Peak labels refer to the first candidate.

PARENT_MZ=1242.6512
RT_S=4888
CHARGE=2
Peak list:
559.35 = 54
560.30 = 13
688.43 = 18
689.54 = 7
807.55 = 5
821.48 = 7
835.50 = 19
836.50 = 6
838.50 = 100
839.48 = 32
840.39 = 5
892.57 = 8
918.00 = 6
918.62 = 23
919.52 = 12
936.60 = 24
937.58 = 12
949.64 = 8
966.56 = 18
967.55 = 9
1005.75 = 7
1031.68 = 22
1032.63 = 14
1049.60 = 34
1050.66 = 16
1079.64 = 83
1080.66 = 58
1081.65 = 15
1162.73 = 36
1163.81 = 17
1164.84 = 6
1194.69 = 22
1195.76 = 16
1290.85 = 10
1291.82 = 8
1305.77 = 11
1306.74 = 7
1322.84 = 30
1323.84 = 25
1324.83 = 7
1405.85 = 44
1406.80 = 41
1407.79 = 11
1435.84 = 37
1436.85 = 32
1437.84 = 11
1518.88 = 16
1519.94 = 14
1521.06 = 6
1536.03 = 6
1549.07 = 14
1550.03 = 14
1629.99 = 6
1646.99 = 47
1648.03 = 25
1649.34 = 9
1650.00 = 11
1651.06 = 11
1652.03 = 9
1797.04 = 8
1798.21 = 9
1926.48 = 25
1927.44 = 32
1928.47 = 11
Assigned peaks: 838.50 is y_6; 966.56 is y_7; 1079.64 is y_8; 1194.69 is y_9; 1322.84 is y_10; 1435.84 is y_11; 1549.07 is y_12; 1650.00 is y_13; 1797.04 is y_14; 559.35 is b_3; 688.43 is b_4; 835.50 is b_5; 936.60 is b_6; 1049.60 is b_7; 1162.73 is b_8; 1290.85 is b_9; 1405.85 is b_10; 1518.88 is b_11; 1646.99 is b_12; 821.48 is y_6-NH3; 1305.77 is y_10-NH3; 918.62 is b_6-H2O; 1031.68 is b_7-H2O; 1629.99 is b_12-NH3; 807.55 is a_5; 560.30 is b_3 M+1; 689.54 is b_4 M+1; 836.50 is b_5 M+1; 839.48 is y_6 M+1; 919.52 is b_6-H2O M+1; 937.58 is b_6 M+1; 967.55 is y_7 M+1; 1032.63 is b_7-H2O M+1; 1050.66 is b_7 M+1; 1080.66 is y_8 M+1; 1163.81 is b_8 M+1; 1195.76 is y_9 M+1; 1291.82 is b_9 M+1; 1306.74 is y_10-NH3 M+1; 1323.84 is y_10 M+1; 1406.80 is b_10 M+1; 1436.85 is y_11 M+1; 1519.94 is b_11 M+1; 1550.03 is y_12 M+1; 1648.03 is b_12 M+1; 1651.06 is y_13 M+1; 1798.21 is y_14 M+1
Suggested sequence: [+229.1629]-TLDEFTIIQN[+0.9840]LQPQYQFR [99%]
Molecular formula: C111[13C]4H175N26[15N]O34
Calculated monoisotopic mass: 2483.2899 Da
Error: -0.8 ppm
Bonds covered: 10 of 17
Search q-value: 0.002
Protein: Complement C1r subcomponent (C1R, P00736)
Taxon: Homo sapiens

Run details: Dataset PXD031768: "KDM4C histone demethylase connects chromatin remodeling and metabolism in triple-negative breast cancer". The sample material stems from Homo sapiens. KDM4C chromatin immunoprecipitation on magnetic beads, on-bead trypsin digestion, C18 cleanup, TMT-10plex labelling, high-pH reversed-phase fractionation, Dionex Ultimate 3000 UHPLC with LTQ Orbitrap Velos. Experimental condition: extract: KDM4C chromatin immunoprecipitation (RIME). The protease used was trypsin. Acquisition: CID on LTQ Orbitrap Velos. MS2 resolution: low (0.5 m/z tolerance).